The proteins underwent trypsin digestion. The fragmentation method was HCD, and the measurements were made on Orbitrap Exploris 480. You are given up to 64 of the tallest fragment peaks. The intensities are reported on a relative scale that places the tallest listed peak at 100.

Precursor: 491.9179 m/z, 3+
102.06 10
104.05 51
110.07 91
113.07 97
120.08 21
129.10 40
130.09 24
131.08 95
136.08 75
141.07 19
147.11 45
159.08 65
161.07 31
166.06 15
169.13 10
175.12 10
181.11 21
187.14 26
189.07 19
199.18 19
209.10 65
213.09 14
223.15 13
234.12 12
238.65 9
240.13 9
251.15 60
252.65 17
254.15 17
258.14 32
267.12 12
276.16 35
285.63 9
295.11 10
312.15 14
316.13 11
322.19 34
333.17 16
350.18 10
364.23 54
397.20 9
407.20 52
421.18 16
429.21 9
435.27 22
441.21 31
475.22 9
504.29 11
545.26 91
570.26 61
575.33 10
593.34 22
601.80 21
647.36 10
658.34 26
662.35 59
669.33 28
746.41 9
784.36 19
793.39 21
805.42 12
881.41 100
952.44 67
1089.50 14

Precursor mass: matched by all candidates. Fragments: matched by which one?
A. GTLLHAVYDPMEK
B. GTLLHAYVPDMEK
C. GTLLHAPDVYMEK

C: GTLLHAPDVYMEK.

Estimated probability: 0.99
Peak identities:
Imm-E	102.06
Imm-M	104.05
Imm-H	110.07
y1-H2O	129.10
y1-NH3	130.09
a2	131.08
Imm-Y	136.08
b2-H2O	141.07
y1	147.11
b2	159.08
int(HA-CO)	181.11
int(HA)	209.10
int(PD)	213.09
int(LH-CO)	223.15
int(LH)	251.15
b5-H2O++	252.65
b3-H2O	254.15
y2-H2O	258.14
int(YM-CO)	267.12
y2	276.16
y4++	285.63
int(YM)	295.11
int(PDV)	312.15
int(LHA)	322.19
int(LLH)	364.23
y3	407.20
int(HAPD)	421.18
int(LLHA)	435.27
y7++	441.21
int(PDVY)	475.22
b5-H2O	504.29
y9++	545.26
y4	570.26
b6-H2O	575.33
b6	593.34
y10++	601.80
y11++	658.34
y5	669.33
y6	784.36
b8	805.42
y7	881.41
y8	952.44
y9	1089.50